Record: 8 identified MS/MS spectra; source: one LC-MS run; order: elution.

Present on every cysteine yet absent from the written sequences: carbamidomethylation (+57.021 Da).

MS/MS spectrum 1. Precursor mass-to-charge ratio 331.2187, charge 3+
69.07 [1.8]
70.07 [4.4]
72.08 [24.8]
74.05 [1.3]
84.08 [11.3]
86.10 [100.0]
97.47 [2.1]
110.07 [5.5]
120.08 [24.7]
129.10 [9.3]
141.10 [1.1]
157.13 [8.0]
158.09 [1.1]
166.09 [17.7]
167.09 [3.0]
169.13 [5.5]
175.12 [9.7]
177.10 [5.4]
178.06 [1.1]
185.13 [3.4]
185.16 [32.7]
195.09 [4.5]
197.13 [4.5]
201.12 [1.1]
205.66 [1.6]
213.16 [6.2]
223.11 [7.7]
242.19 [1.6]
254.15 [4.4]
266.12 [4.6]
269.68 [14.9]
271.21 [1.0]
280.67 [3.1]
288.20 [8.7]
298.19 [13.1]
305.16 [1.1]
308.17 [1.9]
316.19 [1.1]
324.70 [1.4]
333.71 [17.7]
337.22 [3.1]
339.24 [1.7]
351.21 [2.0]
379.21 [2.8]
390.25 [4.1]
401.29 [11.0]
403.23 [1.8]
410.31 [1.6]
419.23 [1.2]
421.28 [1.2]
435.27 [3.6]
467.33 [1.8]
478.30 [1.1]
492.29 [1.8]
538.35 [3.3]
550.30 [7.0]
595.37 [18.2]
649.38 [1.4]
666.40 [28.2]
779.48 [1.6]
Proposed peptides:
1) LVIAGHLLR [confident, 99%]
Molecular formula: C46H82N14O10 | Calculated mass: 990.6338 Da | Matched intensity: 70% | Protein's organism: Mus musculus | Order taken from the database: L1-V2
Ion assignments:
ion	m/z
imm(L/I)	86.10
a2+	185.16
y6+	666.40
imm(V)	72.08
y5+	595.37
y6++	333.71
y4++	269.68
y5++	298.19
y3+	401.29
y1+	175.12
y2+	288.20
IA-CO internal	157.13
b2+	213.16
imm(H)	110.07
AGH internal	266.12
GH internal	195.09
y7++	390.25
IA internal	185.13
y4+	538.35
GH-CO internal	167.09
IAGH internal	379.21
GHL internal	308.17
y7+	779.48
y6-NH3+	649.38
y1-NH3+	158.09

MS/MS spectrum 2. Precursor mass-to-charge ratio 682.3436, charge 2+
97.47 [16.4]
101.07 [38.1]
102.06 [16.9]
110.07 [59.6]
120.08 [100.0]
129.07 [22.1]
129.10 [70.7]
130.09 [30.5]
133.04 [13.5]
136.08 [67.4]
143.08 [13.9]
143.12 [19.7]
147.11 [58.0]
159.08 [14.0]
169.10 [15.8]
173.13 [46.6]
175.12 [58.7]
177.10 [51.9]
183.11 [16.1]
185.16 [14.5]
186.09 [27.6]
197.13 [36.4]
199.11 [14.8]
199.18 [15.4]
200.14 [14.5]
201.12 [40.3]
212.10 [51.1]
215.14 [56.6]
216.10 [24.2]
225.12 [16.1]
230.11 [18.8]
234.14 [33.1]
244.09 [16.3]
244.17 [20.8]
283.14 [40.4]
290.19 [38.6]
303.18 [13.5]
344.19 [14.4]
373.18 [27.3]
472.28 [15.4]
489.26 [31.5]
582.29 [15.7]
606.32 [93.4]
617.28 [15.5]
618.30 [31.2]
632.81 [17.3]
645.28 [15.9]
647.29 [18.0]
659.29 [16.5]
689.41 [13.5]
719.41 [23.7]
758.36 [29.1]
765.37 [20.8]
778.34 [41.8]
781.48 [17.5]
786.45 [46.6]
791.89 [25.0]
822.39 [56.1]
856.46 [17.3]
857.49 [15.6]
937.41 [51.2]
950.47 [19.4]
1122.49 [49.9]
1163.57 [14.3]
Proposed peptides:
1) VTFCHLPFQSK [confident, 99%]
Molecular formula: C63H94N16O16S | Calculated mass: 1362.6754 Da | Matched intensity: 40% | Protein's organism: Mus musculus | Order taken from the database: F3-C4, P7-Q9
Ion assignments:
ion	m/z
imm(F)	120.08
y5+	606.32
y1-H2O+	129.10
imm(H)	110.07
y1+	147.11
a2+	173.13
b2+	201.12
imm(Q)	101.07
y2+	234.14
y1-NH3+	130.09
b6+	758.36
PFQ internal	373.18
y6+	719.41
y10++	632.81
y7+	856.46
b2-H2O+	183.11
b5+	645.28
y9++	582.29
a5+	617.28
y3-H2O+	344.19
y9+	1163.57
imm(C(cam))	133.04

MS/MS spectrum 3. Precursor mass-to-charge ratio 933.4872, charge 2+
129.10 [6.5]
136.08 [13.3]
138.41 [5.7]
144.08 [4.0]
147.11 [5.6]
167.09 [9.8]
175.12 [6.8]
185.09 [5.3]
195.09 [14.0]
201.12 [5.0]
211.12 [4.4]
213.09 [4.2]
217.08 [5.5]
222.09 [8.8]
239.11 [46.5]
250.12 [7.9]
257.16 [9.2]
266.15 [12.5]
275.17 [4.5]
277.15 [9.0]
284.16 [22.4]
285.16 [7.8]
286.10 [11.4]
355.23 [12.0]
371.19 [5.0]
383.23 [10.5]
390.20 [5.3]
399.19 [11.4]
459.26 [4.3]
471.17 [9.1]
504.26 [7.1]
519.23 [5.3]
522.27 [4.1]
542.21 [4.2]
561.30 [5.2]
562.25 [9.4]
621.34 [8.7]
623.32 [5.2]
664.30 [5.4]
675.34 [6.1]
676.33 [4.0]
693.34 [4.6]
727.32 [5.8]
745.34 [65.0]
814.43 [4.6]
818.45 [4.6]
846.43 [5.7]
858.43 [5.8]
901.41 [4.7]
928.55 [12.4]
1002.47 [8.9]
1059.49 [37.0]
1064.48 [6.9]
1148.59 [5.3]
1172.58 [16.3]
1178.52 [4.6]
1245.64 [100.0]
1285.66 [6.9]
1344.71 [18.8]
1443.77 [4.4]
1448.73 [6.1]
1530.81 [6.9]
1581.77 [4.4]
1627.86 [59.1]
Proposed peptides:
1) THPSVVPGCIAFSLPQR [confident, 99%]
Molecular formula: C83H132N24O23S | Calculated mass: 1864.9618 Da | Matched intensity: 46% | Protein's organism: Mus musculus | Order taken from the database: T1-H2, G8-I10, A11-Q16
Ion assignments:
ion	m/z
y11+	1245.64
y15+	1627.86
b2+	239.11
PSV internal	284.16
y12+	1344.71
PSV-H2O internal	266.15
PSVV internal	383.23
b6+	621.34
b5-H2O+	504.26
y14+	1530.81
y1+	175.12
b14-H2O+	1448.73
b16++	846.43
y10+	1148.59
y11++	623.32
y15++	814.43
y7+	818.45
a2+	211.12
y13+	1443.77
b5+	522.27
Probable second peptide in the scan: ESSIYLIGGSIPEEDAGK (2+), giving y1+ 147.11, b2+ 217.08, y3+ 275.17, y4+ 390.20, b6+ 693.34, y7+ 745.34, y8+ 858.43, y10+ 1002.47, y11+ 1059.49, y12+ 1172.58, y13+ 1285.66

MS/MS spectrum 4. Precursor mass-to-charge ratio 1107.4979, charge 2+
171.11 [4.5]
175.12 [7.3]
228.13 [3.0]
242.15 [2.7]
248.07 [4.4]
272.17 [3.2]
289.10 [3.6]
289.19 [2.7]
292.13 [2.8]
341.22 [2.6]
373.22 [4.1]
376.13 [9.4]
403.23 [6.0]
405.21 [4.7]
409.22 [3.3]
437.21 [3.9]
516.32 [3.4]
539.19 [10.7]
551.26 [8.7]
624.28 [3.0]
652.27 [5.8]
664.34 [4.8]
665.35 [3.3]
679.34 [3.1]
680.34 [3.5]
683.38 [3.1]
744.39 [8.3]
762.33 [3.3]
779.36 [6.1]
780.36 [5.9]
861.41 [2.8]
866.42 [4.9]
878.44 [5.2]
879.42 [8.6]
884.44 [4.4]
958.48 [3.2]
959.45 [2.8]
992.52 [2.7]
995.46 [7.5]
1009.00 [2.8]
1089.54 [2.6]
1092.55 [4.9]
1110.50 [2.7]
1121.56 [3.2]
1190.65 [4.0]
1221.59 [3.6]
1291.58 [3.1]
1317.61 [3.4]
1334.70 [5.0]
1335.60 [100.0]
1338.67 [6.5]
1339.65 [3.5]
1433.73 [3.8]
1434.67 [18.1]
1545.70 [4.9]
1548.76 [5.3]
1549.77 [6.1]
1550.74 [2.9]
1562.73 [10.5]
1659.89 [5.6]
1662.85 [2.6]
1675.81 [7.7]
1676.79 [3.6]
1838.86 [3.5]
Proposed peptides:
1) SCQYLQVPQDEWSGYTPR [confident, 99%]
Molecular formula: C97H140N26O32S | Calculated mass: 2212.9848 Da | Matched intensity: 58% | Protein's organism: Mus musculus | Order taken from the database: S1-C2, P8-Q9, S13-Y15
Ion assignments:
ion	m/z
y11+	1335.60
y12+	1434.67
b4+	539.19
y13+	1562.73
b3+	376.13
y14+	1675.81
y8+	995.46
y1+	175.12
b5+	652.27
y7+	866.42
y13-NH3+	1545.70
QYL internal	405.21
b2+	248.07
y3+	373.22
CQ internal	289.10
y6+	680.34
y15+	1838.86
b6-H2O+	762.33
y2+	272.17
a5+	624.28
QV internal	228.13
QY internal	292.13
LQ internal	242.15
y9+	1110.50
LQV internal	341.22
Probable second peptide in the scan: LGEHNIDVLEGNEQFINAAK (2+), giving b2+ 171.11, y3+ 289.19, y4+ 403.23, b4+ 437.21, y5+ 516.32, b5+ 551.26, b7+ 779.36, b8+ 878.44

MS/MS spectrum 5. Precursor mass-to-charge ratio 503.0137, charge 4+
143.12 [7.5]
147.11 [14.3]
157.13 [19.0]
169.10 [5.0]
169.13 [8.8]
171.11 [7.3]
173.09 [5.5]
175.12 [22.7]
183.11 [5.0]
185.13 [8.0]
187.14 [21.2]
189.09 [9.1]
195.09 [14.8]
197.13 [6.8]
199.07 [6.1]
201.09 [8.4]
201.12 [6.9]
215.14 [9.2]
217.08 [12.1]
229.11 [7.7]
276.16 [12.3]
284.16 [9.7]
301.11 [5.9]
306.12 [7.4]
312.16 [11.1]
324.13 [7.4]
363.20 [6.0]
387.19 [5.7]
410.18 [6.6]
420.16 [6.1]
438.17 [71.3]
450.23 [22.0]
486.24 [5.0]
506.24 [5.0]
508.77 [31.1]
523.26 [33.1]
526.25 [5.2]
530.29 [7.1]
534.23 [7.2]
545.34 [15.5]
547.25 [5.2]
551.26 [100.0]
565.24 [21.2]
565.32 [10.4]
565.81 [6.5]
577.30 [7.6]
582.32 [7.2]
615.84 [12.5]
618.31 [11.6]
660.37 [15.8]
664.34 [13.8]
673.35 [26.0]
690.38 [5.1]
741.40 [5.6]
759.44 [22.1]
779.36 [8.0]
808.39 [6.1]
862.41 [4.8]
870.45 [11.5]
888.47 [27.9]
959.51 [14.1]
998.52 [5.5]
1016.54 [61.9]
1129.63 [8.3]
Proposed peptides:
1) HGENIIDTLGAEVDRLEK [confident, 99%]
Molecular formula: C85H141N25O31 | Calculated mass: 2008.0225 Da | Matched intensity: 72% | Protein's organism: Mus musculus | Order taken from the database: H1-G2, R15-E17
Ion assignments:
ion	m/z
b5+	551.26
b4+	438.17
y9+	1016.54
a5+	523.26
y9++	508.77
y7+	888.47
y12++	673.35
y6+	759.44
TL-CO internal	187.14
y5+	660.37
y4+	545.34
b2+	195.09
y1+	147.11
y8+	959.51
b6+	664.34
y11++	615.84
DT internal	217.08
y10++	565.32
TL internal	215.14
DT-CO internal	189.09
AE internal	201.09
y10+	1129.63
b7+	779.36
LG-CO internal	143.12
b3-H2O+	306.12
b3+	324.13
LG internal	171.11
b5-NH3+	534.23
TL-H2O internal	197.13
a4+	410.18
b4-H2O+	420.16
DT-H2O internal	199.07
GEN internal	301.11
DTLG internal	387.19
y9-H2O+	998.52
AE-CO internal	173.09
b8-H2O+	862.41

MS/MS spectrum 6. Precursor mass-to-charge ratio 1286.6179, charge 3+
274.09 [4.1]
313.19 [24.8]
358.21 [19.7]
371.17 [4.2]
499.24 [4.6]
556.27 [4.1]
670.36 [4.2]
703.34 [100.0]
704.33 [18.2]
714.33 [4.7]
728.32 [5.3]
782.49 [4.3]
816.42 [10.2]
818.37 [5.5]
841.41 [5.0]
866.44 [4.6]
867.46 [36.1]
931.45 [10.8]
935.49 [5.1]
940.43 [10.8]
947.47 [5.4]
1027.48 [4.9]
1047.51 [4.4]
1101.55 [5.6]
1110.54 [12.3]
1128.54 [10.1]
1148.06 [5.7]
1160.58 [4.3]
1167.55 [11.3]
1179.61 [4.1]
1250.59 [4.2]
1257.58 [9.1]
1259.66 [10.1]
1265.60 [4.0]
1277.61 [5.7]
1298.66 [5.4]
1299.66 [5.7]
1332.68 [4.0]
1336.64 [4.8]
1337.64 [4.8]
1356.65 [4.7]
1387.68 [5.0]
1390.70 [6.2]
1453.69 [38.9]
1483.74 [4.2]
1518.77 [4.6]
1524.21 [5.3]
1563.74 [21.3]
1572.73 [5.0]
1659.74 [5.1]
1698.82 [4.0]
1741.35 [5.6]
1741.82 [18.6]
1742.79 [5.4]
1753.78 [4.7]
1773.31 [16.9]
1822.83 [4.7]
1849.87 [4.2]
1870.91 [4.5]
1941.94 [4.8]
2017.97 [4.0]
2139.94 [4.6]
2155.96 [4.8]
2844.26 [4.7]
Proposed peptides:
1) NVVPICQPSAGVHIVM[+15.9949]PGYYSPENMGLLDPATSDGR [probable, 85%]
Molecular formula: C167H261N45O54S3 | Calculated mass: 3856.8223 Da | Matched intensity: 33% | Protein's organism: Mus musculus | Order taken from the database: N1-V3, P4-Q7, P8-M16, P17-Y19, P22-M25, G26-L27, P30-R36
Ion assignments:
ion	m/z
y7+	703.34
b3+	313.19
y33++	1773.31
y9+	931.45
y11+	1101.55
y8+	818.37
y29++	1524.21
y16+	1659.74
y15+	1572.73
y17+	1822.83
PICQ internal	499.24
y20+	2139.94
PIC internal	371.17
b19-H2O+	2017.97

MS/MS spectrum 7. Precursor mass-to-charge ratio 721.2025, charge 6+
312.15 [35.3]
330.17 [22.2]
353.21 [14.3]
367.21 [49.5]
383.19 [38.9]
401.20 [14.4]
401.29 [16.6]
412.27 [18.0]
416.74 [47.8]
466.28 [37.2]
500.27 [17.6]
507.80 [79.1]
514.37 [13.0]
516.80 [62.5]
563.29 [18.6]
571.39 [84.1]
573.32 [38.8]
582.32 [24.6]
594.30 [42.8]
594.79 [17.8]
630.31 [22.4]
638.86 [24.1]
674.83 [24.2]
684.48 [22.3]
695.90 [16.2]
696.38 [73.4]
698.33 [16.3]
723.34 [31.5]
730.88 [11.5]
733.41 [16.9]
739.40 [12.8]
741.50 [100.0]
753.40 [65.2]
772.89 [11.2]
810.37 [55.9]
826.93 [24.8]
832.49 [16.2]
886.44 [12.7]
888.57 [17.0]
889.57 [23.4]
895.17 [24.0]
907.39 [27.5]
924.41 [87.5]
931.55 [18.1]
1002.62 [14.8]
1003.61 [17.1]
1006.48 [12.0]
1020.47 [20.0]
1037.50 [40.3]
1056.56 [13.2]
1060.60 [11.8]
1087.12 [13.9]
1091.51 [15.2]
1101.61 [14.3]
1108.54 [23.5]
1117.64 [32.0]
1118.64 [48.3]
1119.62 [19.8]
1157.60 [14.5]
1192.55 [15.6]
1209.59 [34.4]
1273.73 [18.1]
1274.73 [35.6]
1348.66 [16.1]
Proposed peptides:
1) RAALPSHVVTMLDNFPTNLHPMSQLSAAITALNSESNFAR [probable, 90%]
Molecular formula: C188H301N55O58S2 | Calculated mass: 4321.1736 Da | Matched intensity: 54% | Protein's organism: Mus musculus | Order taken from the database: R1-L4, P5-H7, P16-I29, S36-R40
Ion assignments:
ion	m/z
y8+	924.41
b10-H2O++	507.80
b13++	696.38
b14++	753.40
b10++	516.80
y7+	810.37
b7++	367.21
b8++	416.74
y5+	594.30
y9+	1037.50
b11-H2O++	573.32
b9++	466.28
y11+	1209.59
y6+	723.34
y8-NH3+	907.39
b15++	826.93
b11++	582.32
b12++	638.86
y10+	1108.54
y9-NH3+	1020.47
PTNLH internal	563.29
b9+	931.55
b4+	412.27
b7+	733.41
b8+	832.49
y11-NH3+	1192.55
y10-NH3+	1091.51

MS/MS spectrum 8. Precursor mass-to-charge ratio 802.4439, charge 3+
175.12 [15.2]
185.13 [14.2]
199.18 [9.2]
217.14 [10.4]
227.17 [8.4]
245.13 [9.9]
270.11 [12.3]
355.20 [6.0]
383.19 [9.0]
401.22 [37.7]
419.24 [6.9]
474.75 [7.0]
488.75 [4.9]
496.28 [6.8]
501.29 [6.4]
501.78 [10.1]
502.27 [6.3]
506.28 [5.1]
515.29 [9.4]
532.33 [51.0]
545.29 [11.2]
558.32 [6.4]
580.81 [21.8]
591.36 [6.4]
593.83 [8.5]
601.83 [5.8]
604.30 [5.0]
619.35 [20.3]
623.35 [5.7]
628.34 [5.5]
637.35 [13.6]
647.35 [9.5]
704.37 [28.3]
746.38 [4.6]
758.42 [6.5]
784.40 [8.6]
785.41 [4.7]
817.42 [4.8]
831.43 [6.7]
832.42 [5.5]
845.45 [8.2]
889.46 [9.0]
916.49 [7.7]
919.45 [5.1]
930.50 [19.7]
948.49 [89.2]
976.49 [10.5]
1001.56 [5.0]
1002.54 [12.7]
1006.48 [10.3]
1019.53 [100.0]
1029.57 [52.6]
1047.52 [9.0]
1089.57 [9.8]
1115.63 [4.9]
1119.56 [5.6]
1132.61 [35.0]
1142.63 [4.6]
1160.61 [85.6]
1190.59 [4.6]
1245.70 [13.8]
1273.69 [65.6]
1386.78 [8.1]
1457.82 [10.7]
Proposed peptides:
1) LASPIHPDVVMLIAFPGDILMR [confident, 99%]
Molecular formula: C111H181N27O28S2 | Calculated mass: 2404.3011 Da | Matched intensity: 81% | Protein's organism: Mus musculus | Order taken from the database: L1-A2, S3-H6, L20-M21
Ion assignments:
ion	m/z
y9+	1019.53
y8+	948.49
b11+	1160.61
b12+	1273.69
b10+	1029.57
y4+	532.33
y7++	401.22
y10+	1132.61
y6+	704.37
b11++	580.81
b6+	619.35
b9+	930.50
y1+	175.12
b2+	185.13
y11+	1245.70
b12++	637.35
PGD internal	270.11
b14+	1457.82
ML-CO internal	217.14
ML internal	245.13
y5+	647.35
b10++	515.29
LI-CO internal	199.18
PGDI internal	383.19
y7-NH3+	784.40
LI internal	227.17
y15++	845.45
b13+	1386.78
y8++	474.75
y3+	419.24
PGDIL internal	496.28
b8+	831.43
a6+	591.36
y11++	623.35
b12-H2O++	628.34
b10-H2O++	506.28

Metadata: This sample is of Mus musculus origin. Conditions of this sample: genotype: wild type. The protein sample was treated with trypsin for digestion. Measured on Q Exactive Plus (HCD).